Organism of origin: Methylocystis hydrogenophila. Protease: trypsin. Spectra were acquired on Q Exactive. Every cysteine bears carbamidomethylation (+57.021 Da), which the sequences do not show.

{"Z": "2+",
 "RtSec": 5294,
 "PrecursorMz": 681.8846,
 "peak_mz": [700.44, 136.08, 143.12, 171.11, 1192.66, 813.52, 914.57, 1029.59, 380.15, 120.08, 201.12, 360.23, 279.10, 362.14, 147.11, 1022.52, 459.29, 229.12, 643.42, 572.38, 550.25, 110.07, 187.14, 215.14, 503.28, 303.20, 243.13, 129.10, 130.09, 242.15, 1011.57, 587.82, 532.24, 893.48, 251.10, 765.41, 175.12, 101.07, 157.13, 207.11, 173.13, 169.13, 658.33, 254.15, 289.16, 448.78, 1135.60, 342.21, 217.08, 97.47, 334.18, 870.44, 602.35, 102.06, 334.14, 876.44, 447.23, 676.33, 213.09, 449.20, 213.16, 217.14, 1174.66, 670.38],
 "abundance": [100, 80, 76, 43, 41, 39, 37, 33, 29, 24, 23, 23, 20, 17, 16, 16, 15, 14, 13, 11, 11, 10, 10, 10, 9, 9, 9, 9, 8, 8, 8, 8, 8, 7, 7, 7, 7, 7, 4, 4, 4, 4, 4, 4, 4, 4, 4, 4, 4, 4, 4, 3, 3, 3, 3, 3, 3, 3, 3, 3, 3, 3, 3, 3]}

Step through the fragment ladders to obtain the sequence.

Precursor m/z 681.8846 at 2+ works out to 1361.755 Da neutral mass.

y ladder (C-terminus first), start = water + proton (19.018):
y1 147.11: +128.09 = K
y ion 303.20: +156.09 = perhaps R, or G + V (order unknown)
y ion 360.23: +57.03 = G
y ion 459.29: +99.06 = V
y ion 572.38: +113.09 = L/I
y ion 643.42: +71.04 = A
y ion 700.44: +57.02 = G
y ion 813.52: +113.08 = L/I
y ion 914.57: +101.05 = T
y ion 1029.59: +115.02 = D
y ion 1192.66: +163.07 = Y
Step from the final y ion to the whole peptide (MH+): 170.10 = perhaps A + V, or G + L/I (order unknown)

b ions read from the N-terminal end; the starting point is a proton (1.007):
b2 171.11: +170.10 = perhaps A + V, or G + L/I (order unknown)
b3 334.18: +163.07 = Y
b4 449.20: +115.02 = D
b5 550.25: +101.05 = T

From these steps alone: (170.10 Da)YDTLGALVG(156.09 Da)K. L = Leu or Ile.

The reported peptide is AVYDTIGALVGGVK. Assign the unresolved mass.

- AV: calculated 170.106, observed 170.10
- GV: calculated 156.090, observed 156.09
Calculated mass 1361.755 Da; observed 1361.755 Da.

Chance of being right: 99%
Peak labels:
y8 700.44
imm. Y 136.08
a2 143.12
b2 171.11
y12 1192.66
y9 813.52
y10 914.57
y11 1029.59
int. YDT 380.15
y4 360.23
int. YD 279.10
int. YDT-18 362.14
y1 147.11
y5 459.29
y7 643.42
y6 572.38
b5 550.25
int. TI-28 187.14
int. TI 215.14
y3 303.20
y1-18 129.10
y1-17 130.09
int. IGA 242.15
y11-18 1011.57
y12-18(2+) 587.82
b5-18 532.24
int. YD-28 251.10
y10-18(2+) 448.78
y8-17(2+) 342.21
int. DT 217.08
b3 334.18
b4 449.20
int. LV 213.16
y12-18 1174.66